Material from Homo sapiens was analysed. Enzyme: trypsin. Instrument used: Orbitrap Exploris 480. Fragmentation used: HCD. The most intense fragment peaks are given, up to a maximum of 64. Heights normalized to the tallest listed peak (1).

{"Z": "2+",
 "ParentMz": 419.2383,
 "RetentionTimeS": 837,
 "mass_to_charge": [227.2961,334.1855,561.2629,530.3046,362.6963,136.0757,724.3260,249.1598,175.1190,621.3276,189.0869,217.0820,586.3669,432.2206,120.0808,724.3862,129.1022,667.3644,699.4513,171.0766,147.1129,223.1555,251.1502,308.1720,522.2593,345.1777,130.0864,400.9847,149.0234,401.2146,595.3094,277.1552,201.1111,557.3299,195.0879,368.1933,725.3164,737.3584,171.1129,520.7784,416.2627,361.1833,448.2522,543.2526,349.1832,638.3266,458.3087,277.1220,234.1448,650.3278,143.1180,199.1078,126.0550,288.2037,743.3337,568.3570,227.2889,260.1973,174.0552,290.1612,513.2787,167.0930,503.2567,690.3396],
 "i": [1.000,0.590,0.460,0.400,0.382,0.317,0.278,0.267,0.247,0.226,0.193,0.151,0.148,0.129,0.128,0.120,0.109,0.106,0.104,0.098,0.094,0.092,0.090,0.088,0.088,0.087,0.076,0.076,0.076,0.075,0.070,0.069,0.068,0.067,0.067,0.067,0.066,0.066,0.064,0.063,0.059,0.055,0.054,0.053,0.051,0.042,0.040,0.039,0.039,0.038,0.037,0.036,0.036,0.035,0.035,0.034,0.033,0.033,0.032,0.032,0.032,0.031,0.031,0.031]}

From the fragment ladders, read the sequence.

The neutral mass calculated from the precursor m/z 419.2383 and charge 2+ is 836.462 Da.

y series, read from the C-terminus, starting from water plus a proton (19.018):
y1 175.1190: +156.1012 = R
y2 288.2037: +113.0847 = L/I
y3 416.2627: +128.0590 = Q
y4 530.3046: +114.0419 = N
y5 667.3644: +137.0598 = H
y6 724.3862: +57.0218 = G
MH+ exceeds the last y ion by 113.08, corresponding to L/I

b ladder, starting at 1.007 for a proton, read from the N-terminus:
b2 171.1129: +170.1056 = a mass that would fit A + V, or G + L/I
b3 308.1720: +137.0591 = H

Answer: the peptide is LGHNQIR, with calculated mass 836.462 Da. The masses do not tell L from I, so that choice is not read from the ladders.

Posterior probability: 0.99
Interpreted peaks:
  143.1180 a2
  171.1129 b2
  175.1190 y1
  288.2037 y2
  290.1612 b3-H2O
  308.1720 b3
  334.1855 y5++
  362.6963 y6++
  416.2627 y3
  513.2787 y4-NH3
  530.3046 y4
  667.3644 y5
  724.3862 y6